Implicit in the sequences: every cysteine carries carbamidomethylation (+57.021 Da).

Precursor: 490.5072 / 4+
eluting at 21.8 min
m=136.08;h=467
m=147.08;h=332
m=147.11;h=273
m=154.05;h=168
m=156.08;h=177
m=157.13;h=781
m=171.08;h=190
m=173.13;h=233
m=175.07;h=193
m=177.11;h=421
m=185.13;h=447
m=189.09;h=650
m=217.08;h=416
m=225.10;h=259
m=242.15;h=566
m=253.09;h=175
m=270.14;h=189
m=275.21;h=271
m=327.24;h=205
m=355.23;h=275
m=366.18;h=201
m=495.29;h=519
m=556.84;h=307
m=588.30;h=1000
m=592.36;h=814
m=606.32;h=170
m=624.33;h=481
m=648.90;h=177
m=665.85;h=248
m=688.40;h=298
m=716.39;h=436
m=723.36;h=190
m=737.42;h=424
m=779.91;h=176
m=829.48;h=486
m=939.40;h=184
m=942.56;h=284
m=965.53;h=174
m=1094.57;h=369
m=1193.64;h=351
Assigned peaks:
147.11,y(1) +K
275.21,y(2) +K
495.29,y(4) +GY
624.33,y(5) +E
737.42,y(6) +L
965.53,y(8) +EV
1094.57,y(9) +Q(+0.98)
1193.64,y(10) +V
665.85,y(11)(2+) +H
723.36,y(12)(2+) +D
779.91,y(13)(2+) +L
185.13,b(2) +LA
606.32,y(5)-H2O
157.13,a(2)
366.18,LDH internal
136.08,Y immonium
Candidate sequences:
1) LASELDHVQ(+0.98)EVLEGYKK	secure, 99%
Modified residues: deamidation on Q9; Elemental formula: C87H139N21O30; Calculated monoisotopic mass: 1957.9997 Da; Precursor error: +0.0 ppm; Share of listed intensity explained: 40%; Bonds covered: 12 of 16; Observed mass: 1958.000 Da

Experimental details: Material from Mus musculus was analysed. Sample conditions: treatment: anti-MCCA antibody pull-down. Protein digestion was performed with trypsin. Acquired on Q Exactive with HCD.